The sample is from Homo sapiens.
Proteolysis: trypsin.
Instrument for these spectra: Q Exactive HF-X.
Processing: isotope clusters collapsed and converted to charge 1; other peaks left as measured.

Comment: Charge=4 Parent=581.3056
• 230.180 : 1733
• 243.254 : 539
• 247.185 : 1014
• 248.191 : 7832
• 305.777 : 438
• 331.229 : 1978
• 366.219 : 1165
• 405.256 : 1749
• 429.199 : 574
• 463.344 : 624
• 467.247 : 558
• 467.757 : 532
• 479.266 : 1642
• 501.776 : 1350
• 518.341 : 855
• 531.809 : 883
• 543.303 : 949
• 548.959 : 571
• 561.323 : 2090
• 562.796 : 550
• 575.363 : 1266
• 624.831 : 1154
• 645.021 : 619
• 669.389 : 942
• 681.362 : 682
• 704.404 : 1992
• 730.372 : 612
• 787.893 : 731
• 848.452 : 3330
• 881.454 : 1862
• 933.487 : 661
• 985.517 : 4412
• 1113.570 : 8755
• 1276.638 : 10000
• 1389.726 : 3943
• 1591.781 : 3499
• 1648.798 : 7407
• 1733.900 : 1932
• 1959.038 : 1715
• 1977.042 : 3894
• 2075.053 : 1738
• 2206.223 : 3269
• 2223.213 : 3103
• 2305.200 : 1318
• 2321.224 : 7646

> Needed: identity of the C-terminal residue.
K, lysine.

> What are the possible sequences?
R[Label:13C(6)]LELGESGHQYLSDGLK[Label:2H(4)]T[Phospho]PK[Label:2H(4)]
Confidence: high, 99%
Alternatives: -

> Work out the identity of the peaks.
1276.638 b11, 1113.570 b10, 248.191 y2, 1648.798 b15, 985.517 b9, 1389.726 b12, 1977.042 b18-H3PO4, 1591.781 b14, 848.452 b8, 561.323 y4, 704.404 b6, 331.229 y3-H3PO4, 881.454 b16++, 405.256 b3, 2075.053 b18, 230.180 y2-H2O, 575.363 b5, 366.219 y6++, 518.341 b4, 787.893 b14-NH3++, 933.487 y8, 463.344 y4-H3PO4, 730.372 b13-NH3++, 429.199 y3, 467.247 y8++

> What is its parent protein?
Transcription factor E2F3 (E2F3, O00716), residues 135 to 154.

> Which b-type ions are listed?
b3, b4, b5, b6, b8, b9, b10, b11, b12, b14, b15, b16 and b18.